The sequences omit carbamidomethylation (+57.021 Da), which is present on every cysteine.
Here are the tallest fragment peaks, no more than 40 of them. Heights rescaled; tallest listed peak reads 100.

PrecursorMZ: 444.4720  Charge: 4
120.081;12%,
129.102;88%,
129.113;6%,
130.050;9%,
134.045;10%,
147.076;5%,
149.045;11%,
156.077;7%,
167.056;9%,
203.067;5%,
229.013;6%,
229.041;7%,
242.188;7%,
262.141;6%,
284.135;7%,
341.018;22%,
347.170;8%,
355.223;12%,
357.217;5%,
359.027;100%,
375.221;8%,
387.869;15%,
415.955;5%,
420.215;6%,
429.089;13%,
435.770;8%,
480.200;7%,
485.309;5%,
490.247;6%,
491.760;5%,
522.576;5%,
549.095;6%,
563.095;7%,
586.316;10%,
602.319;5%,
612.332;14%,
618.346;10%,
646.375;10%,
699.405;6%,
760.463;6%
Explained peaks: {"y1": 134.045, "y2": 262.141, "y3": 375.221, "y4": 490.247, "y5": 618.346, "b8^2": 480.200, "y3-H2O": 357.217, "y6-H2O": 699.405}
Call: KHESQM(+15.99)DSVVKDLKD (90%)
Formula: C73H123N21O28S
Share of listed intensity explained: 12%
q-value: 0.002
Residues the ladder does not order: K1-S8

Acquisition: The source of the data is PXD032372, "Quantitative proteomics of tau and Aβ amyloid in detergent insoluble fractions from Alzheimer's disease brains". Material from Homo sapiens was analysed. Recorded for this sample: material: frontal cortex; clinical group: Alzheimer's disease. Digestion protease: Lys-N. How were the spectra acquired? On Orbitrap Eclipse, using HCD.